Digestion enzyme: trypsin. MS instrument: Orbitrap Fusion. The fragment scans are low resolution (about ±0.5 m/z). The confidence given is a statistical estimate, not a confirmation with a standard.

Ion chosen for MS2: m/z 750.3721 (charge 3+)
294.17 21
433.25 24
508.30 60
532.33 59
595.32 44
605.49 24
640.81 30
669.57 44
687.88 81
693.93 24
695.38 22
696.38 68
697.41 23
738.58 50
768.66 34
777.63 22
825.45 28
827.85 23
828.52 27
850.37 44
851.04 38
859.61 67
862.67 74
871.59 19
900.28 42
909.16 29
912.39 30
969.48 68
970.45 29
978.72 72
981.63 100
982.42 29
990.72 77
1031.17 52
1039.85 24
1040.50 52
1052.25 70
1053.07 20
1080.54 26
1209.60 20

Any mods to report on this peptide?
No, there is none to report.

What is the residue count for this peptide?
21 residues in total.

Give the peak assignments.
y2 +FK 294.17; y4 +DV 508.30; y5 +S 595.32; y6 +T 696.38; y7 +E 825.45; y8 +S 912.39; y9 +G 969.48; y10 +A 1040.50; y16(2+) 859.61; y17(2+) +V 909.16; y18(2+) +Y 990.72; y19(2+) +V 1039.85; b4 433.25; b5 +V 532.33; b6 +Y 695.38; b11 1209.60; b11(2+) 605.49; b12(2+) +A 640.81; b13(2+) +G 669.57; b15(2+) +SE 777.63; b16(2+) +T 827.85; b17(2+) +S 871.59; b19(2+) +DV 978.72; b20(2+) +F 1052.25; b17-H2O(2+) 862.67; b9 or y18-H2O(2+) 981.63; b10 or y20-H2O(2+) 1080.54; y6 isotope 697.41; y9 isotope 970.45

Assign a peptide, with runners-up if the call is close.
AVVYVYNTAVEAGSETSDVFK
Probability: 99%

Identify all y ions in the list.
y2, y4, y5, y6, y7, y8, y9, y10, y16, y17, y18 and y19.

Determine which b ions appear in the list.
b4, b5, b6, b11, b12, b13, b15, b16, b17, b19 and b20.